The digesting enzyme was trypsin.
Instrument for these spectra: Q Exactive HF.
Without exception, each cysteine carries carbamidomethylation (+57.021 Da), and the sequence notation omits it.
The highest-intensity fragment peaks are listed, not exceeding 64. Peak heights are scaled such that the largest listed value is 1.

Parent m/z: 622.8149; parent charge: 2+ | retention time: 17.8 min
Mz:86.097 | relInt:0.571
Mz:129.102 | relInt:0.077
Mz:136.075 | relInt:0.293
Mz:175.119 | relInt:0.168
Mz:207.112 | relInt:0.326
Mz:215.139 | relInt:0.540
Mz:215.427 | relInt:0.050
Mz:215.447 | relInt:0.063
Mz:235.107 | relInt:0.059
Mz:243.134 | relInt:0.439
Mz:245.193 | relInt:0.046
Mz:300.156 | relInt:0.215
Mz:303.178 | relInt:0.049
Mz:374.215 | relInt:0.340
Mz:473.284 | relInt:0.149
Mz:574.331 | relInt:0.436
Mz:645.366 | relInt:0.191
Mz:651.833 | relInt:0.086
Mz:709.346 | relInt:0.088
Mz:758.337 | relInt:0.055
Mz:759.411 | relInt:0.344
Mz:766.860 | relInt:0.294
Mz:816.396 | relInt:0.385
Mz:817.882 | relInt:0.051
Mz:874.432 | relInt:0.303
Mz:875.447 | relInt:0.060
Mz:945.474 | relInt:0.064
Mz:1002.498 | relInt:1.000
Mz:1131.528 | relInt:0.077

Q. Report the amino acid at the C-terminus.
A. Arginine, symbol R.

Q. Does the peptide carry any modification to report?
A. No, none to report.

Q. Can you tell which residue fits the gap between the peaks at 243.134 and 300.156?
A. Delta = 57.022; match: glycine (G) (residue mass 57.021).

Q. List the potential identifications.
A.
1) IEGADNATVAQR 0.99

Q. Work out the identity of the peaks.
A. 86.097 [Imm-L/I] | 175.119 [y1] | 215.139 [a2] | 243.134 [b2] | 300.156 [b3] | 303.178 [y2] | 374.215 [y3] | 473.284 [y4] | 574.331 [y5] | 645.366 [y6] | 759.411 [y7] | 874.432 [y8] | 945.474 [y9] | 1002.498 [y10]

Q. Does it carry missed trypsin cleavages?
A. There are none.

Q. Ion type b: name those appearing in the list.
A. b2 and b3.

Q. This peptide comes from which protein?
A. Oxidoreductase (FRAAL5173, Q0RFD3), residues 64 to 75.